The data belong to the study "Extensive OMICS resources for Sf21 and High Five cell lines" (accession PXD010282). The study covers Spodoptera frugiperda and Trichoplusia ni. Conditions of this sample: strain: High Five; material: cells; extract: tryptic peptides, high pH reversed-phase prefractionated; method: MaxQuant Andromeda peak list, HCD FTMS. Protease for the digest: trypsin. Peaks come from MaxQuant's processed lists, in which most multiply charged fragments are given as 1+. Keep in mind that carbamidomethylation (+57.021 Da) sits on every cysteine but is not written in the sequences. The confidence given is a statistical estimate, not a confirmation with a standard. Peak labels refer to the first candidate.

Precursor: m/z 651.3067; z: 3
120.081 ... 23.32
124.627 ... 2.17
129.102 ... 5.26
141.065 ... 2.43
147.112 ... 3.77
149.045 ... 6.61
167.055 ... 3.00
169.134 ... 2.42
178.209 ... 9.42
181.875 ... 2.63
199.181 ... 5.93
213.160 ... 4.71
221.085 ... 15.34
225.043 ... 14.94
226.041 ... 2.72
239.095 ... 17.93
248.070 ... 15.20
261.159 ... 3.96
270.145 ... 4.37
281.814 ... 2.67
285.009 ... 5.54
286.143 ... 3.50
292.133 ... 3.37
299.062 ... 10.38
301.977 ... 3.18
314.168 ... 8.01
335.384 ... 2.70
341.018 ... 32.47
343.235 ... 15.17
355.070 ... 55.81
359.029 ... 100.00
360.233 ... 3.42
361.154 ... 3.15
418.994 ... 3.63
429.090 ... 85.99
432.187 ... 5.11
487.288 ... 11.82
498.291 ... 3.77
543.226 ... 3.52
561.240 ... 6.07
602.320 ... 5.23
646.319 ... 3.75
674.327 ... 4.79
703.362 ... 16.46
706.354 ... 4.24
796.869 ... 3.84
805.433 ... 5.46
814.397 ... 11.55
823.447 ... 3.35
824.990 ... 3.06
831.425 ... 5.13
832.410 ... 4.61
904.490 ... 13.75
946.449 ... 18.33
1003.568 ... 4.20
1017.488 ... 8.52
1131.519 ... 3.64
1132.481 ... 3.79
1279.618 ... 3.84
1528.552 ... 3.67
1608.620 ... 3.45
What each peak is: 147.112: y1 +K, 343.235: y3 +PV, 487.288: y5 +GS, 602.320: y6 +D, 703.362: y7 +T, 831.425: y8 +Q, 946.449: y9 +D, 1017.488: y10 +A, 1131.519: y11 +N, 248.070: b2 +SC, 361.154: b3 +I, 432.187: b4 +A, 561.240: b5 +E, 674.327: b6 +I, 129.102: y1-H2O, 814.397: y8-NH3, 543.226: b5-H2O, 646.319: a6, 120.081: immonium F
Best match: SCIAEIFNADQTDGSPVK
Confidence: firm
Modified residues: only the fixed ones
Molecular formula: C82H130N22O31S
Mass error: -0.5 ppm
Matched intensity: 26%
Backbone bonds with an ion: 14 of 17
Order not shown by the fragments: S1-C2, G14-S15, P16-V17